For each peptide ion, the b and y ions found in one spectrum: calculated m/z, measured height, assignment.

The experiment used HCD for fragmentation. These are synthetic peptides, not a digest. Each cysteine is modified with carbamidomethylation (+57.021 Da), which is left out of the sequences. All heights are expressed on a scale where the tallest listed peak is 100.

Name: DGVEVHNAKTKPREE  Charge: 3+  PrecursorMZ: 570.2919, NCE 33
```text
> 173.056,10 <b2>
> 272.124,14 <b3>
> 329.680,1 <y5^2>
> 380.203,3 <y6^2>
> 401.167,11 <b4>
> 444.251,2 <y7^2>
> 479.769,3 <y8^2>
> 500.235,3 <b5>
> 530.257,32 <y4>
> 536.791,16 <y9^2>
> 590.309,4 <b11^2>
> 605.320,64 <y10^2>
> 637.294,2 <b6>
> 654.855,52 <y11^2>
> 658.352,8 <y5>
> 719.376,100 <y12^2>
> 751.337,1 <b7>
> 759.400,18 <y6>
> 768.910,13 <y13^2>
> 797.421,8 <y14^2>
> 822.374,2 <b8>
> 887.495,5 <y7>
> 950.469,1 <b9>
> 958.532,4 <y8>
> 1072.575,5 <y9>
```

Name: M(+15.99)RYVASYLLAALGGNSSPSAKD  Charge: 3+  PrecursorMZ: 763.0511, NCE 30
```text
> 262.140,21 <y2>
> 333.177,8 <y3>
> 362.676,2 <b6^2>
> 420.209,5 <y4>
> 444.208,24 <b7^2>
> 500.750,91 <b8^2>
> 516.751,6 <y11^2>
> 517.262,77 <y5>
> 557.292,84 <b9^2>
> 566.276,4 <b4>
> 592.810,68 <b10^2>
> 604.294,15 <y6>
> 628.329,19 <b11^2>
> 637.313,7 <b5>
> 691.326,10 <y7>
> 713.382,2 <b13^2>
> 724.345,9 <b6>
> 805.369,9 <y8>
> 842.430,3 <b16^2>
> 862.390,33 <y9>
> 887.408,45 <b7>
> 919.412,100 <y10>
> 1000.492,57 <b8>
> 1032.496,27 <y11>
> 1103.533,19 <y12>
> 1113.576,12 <b9>
> 1174.570,12 <y13>
> 1184.613,9 <b10>
> 1255.650,15 <b11>
> 1287.654,3 <y14>
> 1368.734,4 <b12>
```

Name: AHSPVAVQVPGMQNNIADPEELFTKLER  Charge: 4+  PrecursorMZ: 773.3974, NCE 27
```text
> 175.119,2 <y1>
> 209.103,3 <b2>
> 282.150,2 <b6^2>
> 296.135,3 <b3>
> 331.685,19 <b7^2>
> 395.714,20 <b8^2>
> 417.246,2 <y3>
> 445.248,8 <b9^2>
> 492.257,3 <b5>
> 518.295,1 <y8^2>
> 563.294,20 <b6>
> 631.343,17 <y10^2>
> 646.388,3 <y5>
> 662.362,16 <b7>
> 688.856,4 <y11^2>
> 724.375,13 <y12^2>
> 734.700,100 <y19^3>
> 767.723,10 <y20^3>
> 780.917,4 <y13^2>
> 790.421,43 <b8>
> 793.457,4 <y6>
> 837.938,3 <y14^2>
> 889.489,37 <b9>
> 894.960,8 <y15^2>
> 906.541,2 <y7>
> 958.989,6 <y16^2>
> 1024.510,1 <y17^2>
> 1035.583,1 <y8>
> 1043.563,2 <b11>
> 1053.020,6 <y18^2>
> 1093.021,8 <b21^2>
> 1101.547,84 <y19^2>
> 1151.081,6 <y20^2>
> 1215.110,1 <y21^2>
> 1261.679,12 <y10>
> 1376.706,2 <y11>
> 1447.743,3 <y12>
```

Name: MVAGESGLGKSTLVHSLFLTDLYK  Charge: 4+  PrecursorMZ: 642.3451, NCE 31
```text
> 147.113,34 <y1>
> 231.116,58 <b2>
> 302.153,6 <b3>
> 310.176,24 <y2>
> 423.260,19 <y3>
> 538.287,10 <y4>
> 546.303,1 <y14^3>
> 618.835,42 <y10^2>
> 639.335,15 <y5>
> 664.710,4 <y18^3>
> 668.369,4 <y11^2>
> 693.721,13 <y19^3>
> 715.373,1 <b21^3>
> 734.385,6 <b15^2>
> 736.735,4 <y20^3>
> 752.419,13 <y6>
> 775.435,4 <y13^2>
> 779.421,100 <y22^3>
> 812.444,27 <y23^3>
> 818.951,10 <y14^2>
> 882.998,6 <y15^2>
> 899.487,31 <y7>
> 911.509,24 <y16^2>
> 968.051,6 <y17^2>
> 996.562,9 <y18^2>
> 1012.571,19 <y8>
> 1015.043,3 <b20^2>
> 1040.078,10 <y19^2>
> 1072.556,4 <b21^2>
> 1099.603,39 <y9>
> 1104.599,3 <y20^2>
> 1133.110,4 <y21^2>
> 1236.662,15 <y10>
```

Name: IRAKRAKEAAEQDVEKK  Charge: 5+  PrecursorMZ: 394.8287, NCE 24
```text
> 138.108,5 <y2^2>
> 147.113,4 <y1>
> 252.163,32 <y4^2>
> 275.208,8 <y2>
> 275.524,4 <b7^3>
> 309.676,2 <y5^2>
> 316.166,2 <y8^3>
> 318.538,10 <b8^3>
> 339.845,1 <y9^3>
> 342.217,16 <b9^3>
> 365.896,14 <b10^3>
> 373.706,4 <y6^2>
> 404.250,29 <y3>
> 408.911,20 <b11^3>
> 412.783,11 <b7^2>
> 438.227,7 <y7^2>
> 451.597,20 <b12^3>
> 473.746,13 <y8^2>
> 477.304,6 <b8^2>
> 489.939,100 <b13^3>
> 503.319,7 <y4>
> 509.264,6 <y9^2>
> 512.822,5 <b9^2>
> 522.962,2 <b14^3>
> 548.341,5 <b10^2>
> 565.976,4 <b15^3>
> 612.862,8 <b11^2>
> 618.346,4 <y5>
> 676.891,2 <b12^2>
> 734.405,4 <b13^2>
> 746.404,2 <y6>
```

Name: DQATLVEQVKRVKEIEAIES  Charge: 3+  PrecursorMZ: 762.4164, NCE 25
```text
> 106.050,18 <y1>
> 235.092,30 <y2>
> 244.093,95 <b2>
> 315.130,32 <b3>
> 348.177,5 <y3>
> 416.178,12 <b4>
> 529.262,5 <b5>
> 628.330,2 <b6>
> 684.386,20 <b12^2>
> 748.433,5 <b13^2>
> 764.938,2 <y13^2>
> 829.460,8 <y14^2>
> 878.994,18 <y15^2>
> 934.018,27 <b16^2>
> 935.536,20 <y16^2>
> 969.536,75 <b17^2>
> 986.060,35 <y17^2>
> 1021.578,55 <y18^2>
> 1026.078,100 <b18^2>
> 1090.600,18 <b19^2>
```

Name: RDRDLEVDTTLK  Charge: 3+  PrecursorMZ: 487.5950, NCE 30
```text
> 147.113,56 <y1>
> 214.622,2 <b3^2>
> 260.197,14 <y2>
> 272.135,31 <b2>
> 393.199,13 <b6^2>
> 442.733,6 <b7^2>
> 462.292,17 <y4>
> 500.246,100 <b8^2>
> 543.263,5 <b4>
> 550.770,35 <b9^2>
> 577.319,8 <y5>
> 601.294,89 <b10^2>
> 652.838,5 <y11^2>
> 657.836,53 <b11^2>
> 676.388,8 <y6>
> 918.514,5 <y8>
```

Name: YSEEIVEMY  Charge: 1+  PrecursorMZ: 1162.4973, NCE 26
```text
> 182.081,7 <y1>
> 251.103,7 <b2>
> 313.122,16 <y2>
> 380.145,12 <b3>
> 442.164,5 <y3>
> 509.188,100 <b4>
> 541.233,8 <y4>
> 622.272,82 <b5>
> 654.317,4 <y5>
> 721.340,59 <b6>
> 850.383,63 <b7>
> 981.423,28 <b8>
```

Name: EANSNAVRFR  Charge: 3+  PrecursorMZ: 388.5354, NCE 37
```text
> 175.119,60 <y1>
> 201.087,4 <b2>
> 239.648,16 <y3^2>
> 289.182,20 <y4^2>
> 322.187,42 <y2>
> 324.701,52 <y5^2>
> 381.722,36 <y6^2>
> 425.238,100 <y7^2>
> 478.288,5 <y3>
> 482.260,59 <y8^2>
> 517.778,15 <y9^2>
> 577.357,4 <y4>
> 648.394,5 <y5>
> 762.437,4 <y6>
> 842.411,7 <b8>
> 849.469,1 <y7>
```

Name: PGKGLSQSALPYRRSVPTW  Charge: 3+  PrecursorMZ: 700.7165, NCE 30
```text
> 155.081,7 <b2>
> 205.097,3 <y1>
> 283.176,17 <b3>
> 340.198,7 <b4>
> 403.198,7 <y3>
> 453.282,10 <b5>
> 668.373,30 <b7>
> 716.888,7 <y12^2>
> 780.918,10 <y13^2>
> 824.434,40 <y14^2>
> 880.976,17 <y15^2>
> 909.487,100 <y16^2>
> 973.534,13 <y17^2>
> 1002.045,40 <y18^2>
```

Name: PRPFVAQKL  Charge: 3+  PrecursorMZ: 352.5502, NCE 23
```text
> 132.102,17 <y1>
> 230.150,10 <y4^2>
> 249.645,16 <b4^2>
> 254.161,21 <b2>
> 260.197,27 <y2>
> 279.684,3 <y5^2>
> 299.179,13 <b5^2>
> 334.698,4 <b6^2>
> 351.214,2 <b3>
> 388.255,9 <y3>
> 401.745,7 <y7^2>
> 459.293,54 <y4>
> 462.774,4 <b8^2>
> 479.795,6 <y8^2>
> 498.282,100 <b4>
> 558.361,9 <y5>
> 597.351,21 <b5>
> 668.388,5 <b6>
> 796.446,6 <b7>
```

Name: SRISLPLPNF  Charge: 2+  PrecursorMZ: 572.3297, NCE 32
```text
> 166.086,3 <y1>
> 280.129,10 <y2>
> 327.700,9 <b6^2>
> 377.182,49 <y3>
> 432.769,2 <b8^2>
> 444.257,2 <b4>
> 557.341,18 <b5>
> 587.319,1 <y5>
> 654.393,4 <b6>
> 767.477,100 <b7>
> 978.573,5 <b9>
```

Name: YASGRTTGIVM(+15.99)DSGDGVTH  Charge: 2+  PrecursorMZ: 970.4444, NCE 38
```text
> 156.077,100 <y1>
> 235.108,4 <b2>
> 257.124,52 <y2>
> 356.193,3 <y3>
> 413.214,10 <y4>
> 528.241,2 <y5>
> 535.262,5 <b5>
> 585.263,3 <y6>
> 636.310,2 <b6>
> 672.295,5 <y7>
> 737.358,2 <b7>
> 794.379,6 <b8>
> 907.463,13 <b9>
> 1006.532,12 <b10>
> 1153.567,1 <b11>
> 1268.594,3 <b12>
```

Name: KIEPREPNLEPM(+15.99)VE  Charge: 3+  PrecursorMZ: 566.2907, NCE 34
```text
> 148.060,81 <y1>
> 242.186,4 <b2>
> 247.129,30 <y2>
> 371.229,7 <b3>
> 482.764,14 <b8^2>
> 491.217,5 <y4>
> 539.306,28 <b9^2>
> 603.828,100 <b10^2>
> 615.295,3 <y10^2>
> 652.354,18 <b11^2>
> 725.872,18 <b12^2>
> 775.406,2 <b13^2>
> 964.521,2 <b8>
> 1077.605,2 <b9>
> 1206.648,7 <b10>
```